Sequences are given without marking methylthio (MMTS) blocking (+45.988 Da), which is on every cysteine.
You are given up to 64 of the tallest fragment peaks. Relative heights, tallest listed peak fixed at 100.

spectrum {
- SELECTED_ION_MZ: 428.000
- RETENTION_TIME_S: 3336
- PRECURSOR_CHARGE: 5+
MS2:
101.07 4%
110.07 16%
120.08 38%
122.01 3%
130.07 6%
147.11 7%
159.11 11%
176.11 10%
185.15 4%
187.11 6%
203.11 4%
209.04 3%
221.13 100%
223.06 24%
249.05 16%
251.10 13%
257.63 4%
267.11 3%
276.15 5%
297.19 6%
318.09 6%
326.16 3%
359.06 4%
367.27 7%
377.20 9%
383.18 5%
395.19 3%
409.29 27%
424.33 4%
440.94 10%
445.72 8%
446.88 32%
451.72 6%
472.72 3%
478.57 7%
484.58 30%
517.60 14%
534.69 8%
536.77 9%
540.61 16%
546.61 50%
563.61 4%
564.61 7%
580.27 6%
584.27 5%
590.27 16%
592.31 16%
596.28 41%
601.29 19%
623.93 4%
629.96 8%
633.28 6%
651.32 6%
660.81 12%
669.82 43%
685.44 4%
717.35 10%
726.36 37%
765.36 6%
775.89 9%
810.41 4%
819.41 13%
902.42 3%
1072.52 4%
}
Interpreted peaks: y1 at 147.11, y2 at 276.15, y3 at 377.20, y4²⁺ at 257.63, y5 at 651.32, y5²⁺ at 326.16, y6 at 765.36, y6²⁺ at 383.18, y7 at 902.42, y7²⁺ at 451.72, y9 at 1072.52, y9²⁺ at 536.77, y10²⁺ at 601.29, y11²⁺ at 669.82, y11³⁺ at 446.88, y12²⁺ at 726.36, y12³⁺ at 484.58, y13²⁺ at 775.89, y13³⁺ at 517.60, y14²⁺ at 819.41, y14³⁺ at 546.61, y15³⁺ at 596.28, y16³⁺ at 629.96, y11-H2O²⁺ at 660.81, y12-H2O²⁺ at 717.35, y14-H2O²⁺ at 810.41, a2 at 221.13, SV-CO internal at 159.11, SV internal at 187.11, HE internal at 267.11, imm(H) at 110.07, imm(F) at 120.08
Best candidate: TFTCSVLHEGLHNHHTEK (very high, 99%)
Elemental formula: C91H138N28O28S2
Calculated mass: 2134.9677 Da
Matched intensity: 68%
Bonds covered: 15 of 17
Observed mass: 2134.964 Da
Cleavage: one end was not made by the enzyme

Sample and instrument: The protease used was trypsin. MS instrument: LTQ Orbitrap Elite.